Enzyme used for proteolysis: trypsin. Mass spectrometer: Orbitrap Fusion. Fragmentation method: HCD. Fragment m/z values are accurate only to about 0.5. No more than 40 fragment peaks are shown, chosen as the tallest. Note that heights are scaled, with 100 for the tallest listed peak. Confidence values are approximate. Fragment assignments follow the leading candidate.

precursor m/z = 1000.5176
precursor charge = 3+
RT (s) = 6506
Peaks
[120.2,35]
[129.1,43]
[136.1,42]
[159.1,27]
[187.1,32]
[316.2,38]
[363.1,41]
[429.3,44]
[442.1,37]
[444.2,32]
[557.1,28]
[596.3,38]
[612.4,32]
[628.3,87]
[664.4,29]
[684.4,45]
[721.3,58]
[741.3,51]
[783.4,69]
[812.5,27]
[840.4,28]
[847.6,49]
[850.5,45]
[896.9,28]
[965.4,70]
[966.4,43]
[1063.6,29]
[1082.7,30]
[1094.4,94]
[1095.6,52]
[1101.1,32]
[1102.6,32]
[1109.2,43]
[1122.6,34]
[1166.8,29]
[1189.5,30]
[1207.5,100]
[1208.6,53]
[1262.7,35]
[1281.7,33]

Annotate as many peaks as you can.
363.1 is y3+ +TSR, 664.4 is y6+ +TTV, 721.3 is y7+ +G, 850.5 is y8+ +E, 965.4 is y9+ +D, 1094.4 is y10+ +E, 1207.5 is y11+ +L, 1109.2 is y22++, 442.1 is b4+, 684.4 is b6+ +LE, 783.4 is b7+ +V, 1281.7 is b13+, 847.6 is b17++, 896.9 is b18++ +V, 966.4 is y9+ M+1, 1095.6 is y10+ M+1, 1208.6 is y11+ M+1

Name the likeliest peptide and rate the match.
DKVVLEVPASADGILDAVLEDEGTTVTSR [99%]

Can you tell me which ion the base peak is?
Peak m/z 1207.5 -> y11+: the last 11 residues (LEDEGTTVTSR), charge 1+.

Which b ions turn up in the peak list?
b4, b6, b7, b13, b17 and b18.

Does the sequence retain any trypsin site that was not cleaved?
The missed-cleavage count is 1, with no cut after K2.

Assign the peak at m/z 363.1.
The ion at m/z 363.1 is y3+, corresponding to the last 3 residues (TSR), charge 1+.